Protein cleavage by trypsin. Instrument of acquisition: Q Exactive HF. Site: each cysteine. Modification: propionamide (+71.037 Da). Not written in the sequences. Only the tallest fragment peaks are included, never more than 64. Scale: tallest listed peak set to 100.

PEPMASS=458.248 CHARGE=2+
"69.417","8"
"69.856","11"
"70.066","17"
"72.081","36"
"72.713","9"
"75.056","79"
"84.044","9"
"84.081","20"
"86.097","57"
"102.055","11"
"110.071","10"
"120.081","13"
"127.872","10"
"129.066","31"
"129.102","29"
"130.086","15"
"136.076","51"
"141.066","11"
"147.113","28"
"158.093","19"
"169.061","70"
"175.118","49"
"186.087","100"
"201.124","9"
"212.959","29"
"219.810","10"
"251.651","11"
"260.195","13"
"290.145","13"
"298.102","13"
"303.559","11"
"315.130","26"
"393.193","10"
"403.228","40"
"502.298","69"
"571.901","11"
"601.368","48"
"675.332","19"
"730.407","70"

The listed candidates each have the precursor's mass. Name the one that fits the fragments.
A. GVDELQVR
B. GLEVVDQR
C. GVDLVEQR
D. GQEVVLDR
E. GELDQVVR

Option D: GQEVVLDR.

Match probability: 0.99
Interpreted peaks:
- V immonium, 72.081
- E-H2O immonium, 84.044
- L/I immonium, 86.097
- E immonium, 102.055
- a(2), 158.093
- b(2)-NH3, 169.061
- y(1), 175.118
- b(2), 186.087
- y(4)²⁺, 251.651
- y(2), 290.145
- b(3)-NH3, 298.102
- b(3), 315.130
- y(3), 403.228
- y(4), 502.298
- y(5), 601.368
- y(6), 730.407